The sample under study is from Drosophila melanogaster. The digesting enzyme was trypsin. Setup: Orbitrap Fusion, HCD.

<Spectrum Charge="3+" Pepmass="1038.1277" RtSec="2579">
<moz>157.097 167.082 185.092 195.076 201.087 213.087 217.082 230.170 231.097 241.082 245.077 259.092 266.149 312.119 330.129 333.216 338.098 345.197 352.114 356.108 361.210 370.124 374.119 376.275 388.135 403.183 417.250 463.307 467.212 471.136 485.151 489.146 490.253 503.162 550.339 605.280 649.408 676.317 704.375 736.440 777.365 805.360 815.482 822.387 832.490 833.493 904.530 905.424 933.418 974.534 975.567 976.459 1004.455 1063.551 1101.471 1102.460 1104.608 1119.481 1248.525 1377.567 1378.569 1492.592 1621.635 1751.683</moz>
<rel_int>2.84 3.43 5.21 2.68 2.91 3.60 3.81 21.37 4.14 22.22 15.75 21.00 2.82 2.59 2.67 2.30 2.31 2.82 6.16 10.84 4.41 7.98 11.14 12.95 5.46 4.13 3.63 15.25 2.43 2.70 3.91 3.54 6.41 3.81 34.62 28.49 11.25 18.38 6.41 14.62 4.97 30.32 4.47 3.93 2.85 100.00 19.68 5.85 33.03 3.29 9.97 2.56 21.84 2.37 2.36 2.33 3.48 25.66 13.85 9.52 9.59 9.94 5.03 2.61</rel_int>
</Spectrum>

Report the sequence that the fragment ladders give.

The precursor has m/z 1038.1277 and charge 3+, which gives a neutral mass of 3111.361 Da.

Start at 19.018 (water plus a proton) and follow the y series from the C-terminus:
y1 376.275: +357.257 = K(+229.16)
y2 463.307: +87.032 = S
y3 550.339: +87.032 = S
y4 649.408: +99.069 = V
y5 736.440: +87.032 = S
y6 833.493: +97.053 = P
y7 904.530: +71.037 = A
y8 975.567: +71.037 = A
y9 1104.608: +129.041 = E
From the end of the y ladder to the whole peptide (MH+): 2007.76 = an unread stretch

Start at 1.007 (a proton) and follow the b series from the N-terminus:
b1 361.210: +360.203 = M with the terminal +229.16
b2 490.253: +129.043 = E
b3 605.280: +115.027 = D
b4 676.317: +71.037 = A
b5 805.360: +129.043 = E
b6 933.418: +128.058 = Q
b7 1004.455: +71.037 = A
b8 1119.481: +115.026 = D
b9 1248.525: +129.044 = E
b10 1377.567: +129.042 = E
b11 1492.592: +115.025 = D
b12 1621.635: +129.043 = E

Between the cleavages of b 1621.635 and y 1104.608, by the precursor mass: 387.13 = an unread stretch

So far the sequence reads [TMT6plex]-MEDAEQADEEDE{387.13}EAAPSVSSK[TMT6plex], with masses in place of the unread parts.

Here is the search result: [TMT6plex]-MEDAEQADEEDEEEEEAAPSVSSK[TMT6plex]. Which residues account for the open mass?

387.13 Da is EEE, whose residues add up to 387.128.
Its calculated mass is 3111.360 Da, and the precursor gives 3111.361.

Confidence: 0.99
Matched peaks:
157.10,internal PS-CO
167.08,internal PS-H2O
185.09,internal PS
201.09,internal AE
217.08,internal ED-CO
230.17,intact tag
231.10,internal EE-CO
241.08,internal EE-H2O
245.08,internal ED
259.09,internal EE
312.12,internal EEA-H2O
330.13,internal EEA
333.22,a1
356.11,internal DEE-H2O
361.21,b1
370.12,internal EEE-H2O
374.12,internal DEE
376.28,y1
388.14,internal EEE
417.25,y6^2
463.31,y2
489.15,internal DEED
490.25,b2
503.16,internal EEDE
550.34,y3
605.28,b3
649.41,y4
676.32,b4
736.44,y5
777.37,a5
805.36,b5
815.48,y6-H2O
833.49,y6
904.53,y7
905.42,a6
933.42,b6
975.57,y8
976.46,a7
1004.46,b7
1101.47,b8-H2O
1102.46,b8-NH3
1104.61,y9
1119.48,b8
1248.53,b9
1377.57,b10
1378.57,b10 isotope
1492.59,b11
1621.64,b12